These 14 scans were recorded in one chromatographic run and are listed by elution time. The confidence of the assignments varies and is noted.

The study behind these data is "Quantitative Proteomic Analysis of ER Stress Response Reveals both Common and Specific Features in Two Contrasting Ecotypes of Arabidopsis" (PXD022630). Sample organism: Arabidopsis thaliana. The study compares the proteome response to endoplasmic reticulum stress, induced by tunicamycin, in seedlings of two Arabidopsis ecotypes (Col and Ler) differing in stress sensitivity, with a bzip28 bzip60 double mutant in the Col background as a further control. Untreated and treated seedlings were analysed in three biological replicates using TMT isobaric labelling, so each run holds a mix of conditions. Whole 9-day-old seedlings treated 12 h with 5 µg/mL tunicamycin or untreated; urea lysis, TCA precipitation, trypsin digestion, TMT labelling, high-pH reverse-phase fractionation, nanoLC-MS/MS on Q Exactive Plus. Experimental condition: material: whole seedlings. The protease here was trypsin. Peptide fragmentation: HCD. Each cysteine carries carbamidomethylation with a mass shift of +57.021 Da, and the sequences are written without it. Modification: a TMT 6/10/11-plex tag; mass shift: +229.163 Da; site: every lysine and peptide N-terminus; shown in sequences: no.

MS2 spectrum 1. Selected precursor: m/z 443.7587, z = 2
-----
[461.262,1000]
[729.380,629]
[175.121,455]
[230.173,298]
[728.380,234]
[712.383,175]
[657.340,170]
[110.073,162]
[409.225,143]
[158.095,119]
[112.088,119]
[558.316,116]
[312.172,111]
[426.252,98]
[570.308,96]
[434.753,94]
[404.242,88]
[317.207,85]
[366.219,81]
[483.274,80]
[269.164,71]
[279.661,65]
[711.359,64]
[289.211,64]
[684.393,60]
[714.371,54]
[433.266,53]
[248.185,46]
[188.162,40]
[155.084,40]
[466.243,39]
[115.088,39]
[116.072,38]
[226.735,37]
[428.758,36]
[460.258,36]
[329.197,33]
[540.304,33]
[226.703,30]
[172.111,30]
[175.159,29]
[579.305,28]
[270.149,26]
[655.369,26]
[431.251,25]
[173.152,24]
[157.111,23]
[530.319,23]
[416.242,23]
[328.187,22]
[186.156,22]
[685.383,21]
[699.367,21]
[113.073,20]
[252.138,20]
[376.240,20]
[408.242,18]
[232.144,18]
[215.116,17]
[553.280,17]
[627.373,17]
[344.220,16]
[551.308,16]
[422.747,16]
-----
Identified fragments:
- 112.088: Imm-R-NH3
- 155.084: GP internal
- 157.111: y1-H2O
- 158.095: y1-NH3
- 175.121: y1
- 215.116: y2-NH3
- 230.173: intact tag
- 232.144: y2
- 252.138: GPP internal
- 289.211: a1
- 312.172: y3-NH3
- 317.207: b1
- 329.197: y3
- 404.242: b2
- 408.242: y4-H2O
- 409.225: y4-NH3
- 426.252: y4
- 433.266: a3
- 434.753: parent-H2O^2+
- 461.262: b3
- 466.243: y5-NH3
- 483.274: y5
- 530.319: a4
- 540.304: b4-H2O
- 553.280: y6-NH3
- 558.316: b4
- 570.308: y6
- 627.373: a5
- 655.369: b5
Possible identities:
* SSGPPGR (90%)

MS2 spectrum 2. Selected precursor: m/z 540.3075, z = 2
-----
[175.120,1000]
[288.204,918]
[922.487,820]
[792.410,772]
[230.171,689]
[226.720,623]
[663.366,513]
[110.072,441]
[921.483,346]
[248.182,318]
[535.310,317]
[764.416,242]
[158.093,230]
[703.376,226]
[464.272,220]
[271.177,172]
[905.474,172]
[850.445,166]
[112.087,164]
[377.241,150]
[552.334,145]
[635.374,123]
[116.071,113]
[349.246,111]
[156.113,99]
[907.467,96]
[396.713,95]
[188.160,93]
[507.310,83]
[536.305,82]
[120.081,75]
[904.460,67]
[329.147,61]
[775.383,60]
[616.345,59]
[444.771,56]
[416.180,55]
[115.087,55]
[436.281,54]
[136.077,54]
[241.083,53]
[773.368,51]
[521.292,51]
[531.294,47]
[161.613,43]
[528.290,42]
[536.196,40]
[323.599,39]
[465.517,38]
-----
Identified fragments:
- 112.087: Imm-R-NH3
- 120.081: Imm-F
- 158.093: y1-NH3
- 175.120: y1
- 230.171: intact tag
- 271.177: y2-NH3
- 288.204: y2
- 329.147: AQE internal
- 349.246: a1
- 377.241: b1
- 416.180: SAQE internal
- 436.281: a2
- 464.272: b2
- 507.310: a3
- 535.310: b3
- 536.305: b3 iso1
- 616.345: y5
- 635.374: a4
- 663.366: b4
- 703.376: y6
- 764.416: a5
- 775.383: b5-NH3
- 792.410: b5
Possible identities:
* FSAQEIR (90%)

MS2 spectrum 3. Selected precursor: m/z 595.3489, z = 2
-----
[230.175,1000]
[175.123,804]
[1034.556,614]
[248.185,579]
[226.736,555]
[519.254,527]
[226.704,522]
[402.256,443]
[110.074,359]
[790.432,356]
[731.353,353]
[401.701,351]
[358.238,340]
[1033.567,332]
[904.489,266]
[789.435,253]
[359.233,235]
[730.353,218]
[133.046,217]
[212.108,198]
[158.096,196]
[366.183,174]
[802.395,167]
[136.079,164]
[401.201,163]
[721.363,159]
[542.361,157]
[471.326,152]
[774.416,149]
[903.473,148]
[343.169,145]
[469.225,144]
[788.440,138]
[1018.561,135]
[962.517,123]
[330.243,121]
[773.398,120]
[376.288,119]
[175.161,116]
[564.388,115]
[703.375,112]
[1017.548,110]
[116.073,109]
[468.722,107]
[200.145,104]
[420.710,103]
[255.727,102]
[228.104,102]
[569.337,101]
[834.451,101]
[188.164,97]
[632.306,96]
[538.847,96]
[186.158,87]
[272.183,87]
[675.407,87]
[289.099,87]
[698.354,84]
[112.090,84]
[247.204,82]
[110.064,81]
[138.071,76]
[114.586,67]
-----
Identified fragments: nothing assigned
Possible identities: unassigned

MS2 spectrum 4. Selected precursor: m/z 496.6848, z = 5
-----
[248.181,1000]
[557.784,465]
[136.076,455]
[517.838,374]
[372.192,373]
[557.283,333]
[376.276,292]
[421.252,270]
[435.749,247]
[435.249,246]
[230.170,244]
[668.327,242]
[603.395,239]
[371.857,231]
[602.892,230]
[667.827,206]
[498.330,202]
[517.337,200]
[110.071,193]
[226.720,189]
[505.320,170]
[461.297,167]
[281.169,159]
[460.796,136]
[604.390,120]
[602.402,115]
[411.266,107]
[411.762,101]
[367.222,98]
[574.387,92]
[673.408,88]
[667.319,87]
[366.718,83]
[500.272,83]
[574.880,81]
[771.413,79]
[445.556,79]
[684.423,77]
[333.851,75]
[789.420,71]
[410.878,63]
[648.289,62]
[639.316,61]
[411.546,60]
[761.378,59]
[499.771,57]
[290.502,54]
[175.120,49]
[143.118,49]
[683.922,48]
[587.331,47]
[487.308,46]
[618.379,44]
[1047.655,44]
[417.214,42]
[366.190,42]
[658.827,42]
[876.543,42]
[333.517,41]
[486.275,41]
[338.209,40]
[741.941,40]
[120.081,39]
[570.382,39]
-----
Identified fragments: nothing assigned
Possible identities: unknown

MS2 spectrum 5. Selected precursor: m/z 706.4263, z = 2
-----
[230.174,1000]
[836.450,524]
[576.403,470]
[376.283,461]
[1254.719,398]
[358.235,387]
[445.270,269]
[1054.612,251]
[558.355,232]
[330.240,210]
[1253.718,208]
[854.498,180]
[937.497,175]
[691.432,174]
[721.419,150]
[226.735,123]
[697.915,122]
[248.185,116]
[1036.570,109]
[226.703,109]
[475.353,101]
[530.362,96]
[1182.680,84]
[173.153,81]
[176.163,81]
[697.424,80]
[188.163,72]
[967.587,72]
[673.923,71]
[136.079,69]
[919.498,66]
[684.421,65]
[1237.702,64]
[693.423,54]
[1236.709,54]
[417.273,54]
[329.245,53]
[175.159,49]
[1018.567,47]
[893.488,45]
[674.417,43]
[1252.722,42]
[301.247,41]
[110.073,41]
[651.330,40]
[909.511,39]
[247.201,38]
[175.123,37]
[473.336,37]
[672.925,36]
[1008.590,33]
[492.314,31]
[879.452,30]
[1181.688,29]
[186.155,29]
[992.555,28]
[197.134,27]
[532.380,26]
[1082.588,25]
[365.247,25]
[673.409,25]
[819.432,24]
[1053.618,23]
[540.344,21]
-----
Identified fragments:
- 136.079: Imm-Y
- 230.174: intact tag
- 330.240: a1
- 358.235: b1
- 376.283: y1
- 417.273: a2
- 445.270: b2
- 475.353: y2
- 530.362: a3
- 540.344: b3-H2O
- 558.355: b3
- 576.403: y3
- 691.432: y4
- 693.423: a4
- 697.424: parent-H2O^2+
- 697.915: parent-NH3^2+
- 721.419: b4
- 836.450: b5
- 854.498: y5
- 909.511: a6
- 937.497: b6
- 967.587: y6
- 1018.567: b7-H2O
- 1036.570: b7
- 1054.612: y7
Possible identities:
* QSLYDTVK (98%)

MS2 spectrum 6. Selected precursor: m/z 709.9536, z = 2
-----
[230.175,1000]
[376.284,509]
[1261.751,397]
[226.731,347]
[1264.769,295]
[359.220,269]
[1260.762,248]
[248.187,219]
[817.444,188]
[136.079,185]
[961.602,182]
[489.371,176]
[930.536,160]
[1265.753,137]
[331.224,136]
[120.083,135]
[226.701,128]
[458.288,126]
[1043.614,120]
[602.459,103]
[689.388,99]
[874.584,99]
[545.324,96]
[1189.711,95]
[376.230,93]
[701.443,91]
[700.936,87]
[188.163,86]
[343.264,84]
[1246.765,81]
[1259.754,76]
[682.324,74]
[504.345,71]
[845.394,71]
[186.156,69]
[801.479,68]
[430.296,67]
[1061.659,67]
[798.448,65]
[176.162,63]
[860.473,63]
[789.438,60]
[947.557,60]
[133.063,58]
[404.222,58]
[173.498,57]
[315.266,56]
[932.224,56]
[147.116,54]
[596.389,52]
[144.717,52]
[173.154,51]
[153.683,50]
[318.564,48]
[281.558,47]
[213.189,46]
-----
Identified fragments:
- 230.175: intact tag
- 331.224: a1
- 359.220: b1
- 376.284: y1
- 430.296: a2
- 458.288: b2
- 489.371: y2
- 545.324: b3
- 602.459: y3
- 689.388: b5
- 700.936: parent-H2O^2+
- 701.443: parent-NH3^2+
- 789.438: a6
- 817.444: b6
- 874.584: y6
- 930.536: b7
- 961.602: y7
- 1043.614: b8
Possible identities:
* EVSGSQLLK (95%)

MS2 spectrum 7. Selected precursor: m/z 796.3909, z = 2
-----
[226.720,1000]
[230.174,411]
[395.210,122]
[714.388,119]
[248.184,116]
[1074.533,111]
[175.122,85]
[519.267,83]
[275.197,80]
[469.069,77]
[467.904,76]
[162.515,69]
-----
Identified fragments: nothing assigned
Possible identities: unknown

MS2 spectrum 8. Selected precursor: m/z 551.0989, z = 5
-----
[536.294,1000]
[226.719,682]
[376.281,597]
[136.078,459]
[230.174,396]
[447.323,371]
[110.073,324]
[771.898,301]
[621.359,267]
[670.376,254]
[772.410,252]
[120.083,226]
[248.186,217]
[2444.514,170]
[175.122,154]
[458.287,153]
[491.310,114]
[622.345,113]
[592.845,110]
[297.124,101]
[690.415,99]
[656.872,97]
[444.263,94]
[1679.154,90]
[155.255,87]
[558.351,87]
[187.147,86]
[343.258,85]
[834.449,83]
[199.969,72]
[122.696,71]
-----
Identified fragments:
- 136.078: Imm-Y
- 230.174: intact tag
- 376.281: y1
- 447.323: y2
- 536.294: b7^2+
- 558.351: y3-NH3
- 592.845: b8^2+
- 621.359: b9^2+
- 656.872: b10^2+
- 690.415: y4
- 771.898: b12^2+
- 772.410: b12^2+ iso1
- 834.449: y6
Possible identities:
* REEALQDLGADDYVIGSDQAK (90%)

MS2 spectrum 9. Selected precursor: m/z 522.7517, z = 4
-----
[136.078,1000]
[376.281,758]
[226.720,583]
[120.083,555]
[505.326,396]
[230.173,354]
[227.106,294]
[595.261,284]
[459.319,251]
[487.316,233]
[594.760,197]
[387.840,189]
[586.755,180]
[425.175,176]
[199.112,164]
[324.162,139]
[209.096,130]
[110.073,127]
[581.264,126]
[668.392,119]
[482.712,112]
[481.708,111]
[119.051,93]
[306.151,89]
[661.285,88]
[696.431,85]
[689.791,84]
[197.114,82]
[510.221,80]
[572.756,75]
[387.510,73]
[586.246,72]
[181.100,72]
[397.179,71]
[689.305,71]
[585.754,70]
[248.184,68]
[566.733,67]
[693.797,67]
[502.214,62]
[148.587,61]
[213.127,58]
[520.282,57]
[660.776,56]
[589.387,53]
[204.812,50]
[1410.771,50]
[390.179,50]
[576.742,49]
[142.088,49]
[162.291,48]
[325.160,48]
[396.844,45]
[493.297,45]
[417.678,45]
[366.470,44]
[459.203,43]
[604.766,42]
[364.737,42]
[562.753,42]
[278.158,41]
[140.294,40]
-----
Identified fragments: nothing assigned
Possible identities: unknown

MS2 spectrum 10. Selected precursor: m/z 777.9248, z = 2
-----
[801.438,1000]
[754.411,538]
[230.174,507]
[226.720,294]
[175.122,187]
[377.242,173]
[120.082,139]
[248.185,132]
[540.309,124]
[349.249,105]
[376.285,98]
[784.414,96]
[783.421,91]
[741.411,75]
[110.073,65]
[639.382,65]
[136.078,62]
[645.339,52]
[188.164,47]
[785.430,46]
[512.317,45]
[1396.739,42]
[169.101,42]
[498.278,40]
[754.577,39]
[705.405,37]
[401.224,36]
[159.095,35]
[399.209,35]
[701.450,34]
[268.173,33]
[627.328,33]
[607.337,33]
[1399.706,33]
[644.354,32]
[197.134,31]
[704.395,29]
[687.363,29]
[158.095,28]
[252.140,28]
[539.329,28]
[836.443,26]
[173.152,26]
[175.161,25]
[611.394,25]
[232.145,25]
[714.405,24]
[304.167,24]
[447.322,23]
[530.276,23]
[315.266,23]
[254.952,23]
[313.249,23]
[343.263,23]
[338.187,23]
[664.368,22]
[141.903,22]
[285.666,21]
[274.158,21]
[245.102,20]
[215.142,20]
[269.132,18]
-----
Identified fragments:
- 120.082: Imm-F
- 136.078: Imm-Y
- 158.095: y1-NH3
- 175.122: y1
- 230.174: intact tag
- 252.140: PPG internal
- 304.167: y2
- 349.249: a1
- 377.242: b1
- 399.209: PPGF internal
- 401.224: y7^2+
- 498.278: PPGFV internal
- 512.317: a2
- 530.276: PGFVE internal
- 540.309: b2
- 607.337: y5
- 611.394: a3
- 627.328: PPGFVE internal
- 639.382: b3
- 687.363: y6-NH3
- 704.395: y6
- 754.411: b4
- 783.421: y7-H2O
- 784.414: y7-NH3
- 785.430: y7-NH3 iso1
- 801.438: y7
Possible identities:
* FYVDPPGFVER (95%)

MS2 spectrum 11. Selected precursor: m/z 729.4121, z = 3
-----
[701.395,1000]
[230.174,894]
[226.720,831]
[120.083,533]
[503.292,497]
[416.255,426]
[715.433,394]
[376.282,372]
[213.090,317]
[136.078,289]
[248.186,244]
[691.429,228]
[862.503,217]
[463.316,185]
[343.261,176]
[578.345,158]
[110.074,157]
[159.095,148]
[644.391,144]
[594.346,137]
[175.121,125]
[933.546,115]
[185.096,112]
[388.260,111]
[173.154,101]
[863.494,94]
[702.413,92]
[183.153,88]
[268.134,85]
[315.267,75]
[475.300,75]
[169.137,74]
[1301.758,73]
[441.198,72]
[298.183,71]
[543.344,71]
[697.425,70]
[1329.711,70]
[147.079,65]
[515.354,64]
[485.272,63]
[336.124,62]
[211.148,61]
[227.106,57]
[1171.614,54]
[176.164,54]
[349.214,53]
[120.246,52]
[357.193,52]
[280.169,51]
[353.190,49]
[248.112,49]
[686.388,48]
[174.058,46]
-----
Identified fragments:
- 120.083: Imm-F
- 136.078: Imm-Y
- 230.174: intact tag
- 336.124: YGD internal
- 376.282: y1
- 463.316: y2
- 515.354: a3
- 543.344: b3
- 578.345: y3
- 644.391: b4
- 691.429: y4
- 697.425: b5-H2O
- 715.433: b5
- 862.503: b6
- 863.494: b6 iso1
- 933.546: b7
Possible identities:
* ALETAFAQYGDVIDSK (95%)

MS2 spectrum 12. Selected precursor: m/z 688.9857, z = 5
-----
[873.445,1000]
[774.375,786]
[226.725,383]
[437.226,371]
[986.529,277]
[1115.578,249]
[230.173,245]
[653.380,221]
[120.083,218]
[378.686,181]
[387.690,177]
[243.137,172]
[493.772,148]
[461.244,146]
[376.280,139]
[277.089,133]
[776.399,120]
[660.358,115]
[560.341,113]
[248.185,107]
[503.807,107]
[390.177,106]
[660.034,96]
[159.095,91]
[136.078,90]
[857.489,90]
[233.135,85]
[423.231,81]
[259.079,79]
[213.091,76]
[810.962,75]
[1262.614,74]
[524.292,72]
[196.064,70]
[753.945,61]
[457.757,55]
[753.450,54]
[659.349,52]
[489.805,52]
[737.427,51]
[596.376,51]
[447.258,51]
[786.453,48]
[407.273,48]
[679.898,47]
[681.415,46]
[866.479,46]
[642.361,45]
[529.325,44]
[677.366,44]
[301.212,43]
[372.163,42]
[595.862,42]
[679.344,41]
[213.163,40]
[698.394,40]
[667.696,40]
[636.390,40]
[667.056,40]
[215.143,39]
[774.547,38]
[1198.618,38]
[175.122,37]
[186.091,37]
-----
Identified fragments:
- 120.083: Imm-F
- 175.122: y1
- 230.173: intact tag
- 447.258: b7^2+
- 503.807: b8^2+
- 529.325: b3
- 560.341: b9^2+
- 595.862: b10^2+
- 636.390: y10^2+
- 653.380: b11^2+
- 679.898: y11^2+
- 737.427: b13-H2O^2+
- 753.450: y12^2+
- 753.945: y12^2+ iso1
- 810.962: y13^2+
- 857.489: y8
- 866.479: y14-H2O^2+
Possible identities:
* LDAHLGGLLADVSAEEDFSGKPGQSTVLR (90%)

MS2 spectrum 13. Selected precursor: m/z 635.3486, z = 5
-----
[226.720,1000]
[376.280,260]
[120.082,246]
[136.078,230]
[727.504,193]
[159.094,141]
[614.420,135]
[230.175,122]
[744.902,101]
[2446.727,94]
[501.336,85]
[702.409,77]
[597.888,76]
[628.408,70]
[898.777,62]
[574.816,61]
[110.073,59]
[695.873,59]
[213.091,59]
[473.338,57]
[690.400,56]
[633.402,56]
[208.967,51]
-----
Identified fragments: nothing assigned
Possible identities: none found

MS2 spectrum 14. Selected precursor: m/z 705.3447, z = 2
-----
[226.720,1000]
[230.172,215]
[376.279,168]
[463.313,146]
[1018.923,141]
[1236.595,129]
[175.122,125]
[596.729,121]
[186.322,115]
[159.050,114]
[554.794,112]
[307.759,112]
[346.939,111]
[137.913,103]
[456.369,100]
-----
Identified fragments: nothing assigned
Possible identities: none found